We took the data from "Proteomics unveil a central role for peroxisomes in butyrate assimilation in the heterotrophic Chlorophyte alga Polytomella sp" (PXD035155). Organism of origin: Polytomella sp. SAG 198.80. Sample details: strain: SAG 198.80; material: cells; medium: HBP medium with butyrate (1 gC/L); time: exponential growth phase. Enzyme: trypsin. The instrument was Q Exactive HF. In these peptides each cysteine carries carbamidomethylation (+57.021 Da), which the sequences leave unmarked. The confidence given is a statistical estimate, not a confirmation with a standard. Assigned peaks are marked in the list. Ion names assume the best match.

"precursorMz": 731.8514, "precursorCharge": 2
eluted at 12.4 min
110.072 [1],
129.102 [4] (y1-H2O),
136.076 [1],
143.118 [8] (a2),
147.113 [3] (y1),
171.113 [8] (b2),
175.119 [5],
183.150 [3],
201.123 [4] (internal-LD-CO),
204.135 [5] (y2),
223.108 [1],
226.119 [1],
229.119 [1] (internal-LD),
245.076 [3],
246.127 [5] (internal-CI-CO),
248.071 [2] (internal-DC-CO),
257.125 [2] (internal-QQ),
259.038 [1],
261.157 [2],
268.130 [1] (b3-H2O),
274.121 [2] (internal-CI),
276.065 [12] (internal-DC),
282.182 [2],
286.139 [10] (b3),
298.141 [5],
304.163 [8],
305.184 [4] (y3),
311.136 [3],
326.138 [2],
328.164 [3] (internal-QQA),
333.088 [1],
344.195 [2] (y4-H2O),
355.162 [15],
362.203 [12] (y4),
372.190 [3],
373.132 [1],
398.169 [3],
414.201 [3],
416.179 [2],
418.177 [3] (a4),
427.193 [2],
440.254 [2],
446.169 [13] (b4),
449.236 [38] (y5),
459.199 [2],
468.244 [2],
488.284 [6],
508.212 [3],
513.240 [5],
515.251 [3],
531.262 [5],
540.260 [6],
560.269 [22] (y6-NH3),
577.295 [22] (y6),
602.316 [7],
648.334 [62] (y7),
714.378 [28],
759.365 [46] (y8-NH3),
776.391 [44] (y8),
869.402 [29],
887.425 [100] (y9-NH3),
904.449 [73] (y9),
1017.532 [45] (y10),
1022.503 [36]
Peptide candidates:
* GLDCIQQAQSGTGK, very high
Mods: only the fixed ones; Elemental formula: C58H99N19O23S; Theoretical neutral mass: 1461.6882 Da; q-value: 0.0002; Source protein: RNA helicase (PPAR00522_LOCUS20516, A0A7S0VIB7); Measured neutral mass: 1461.688 Da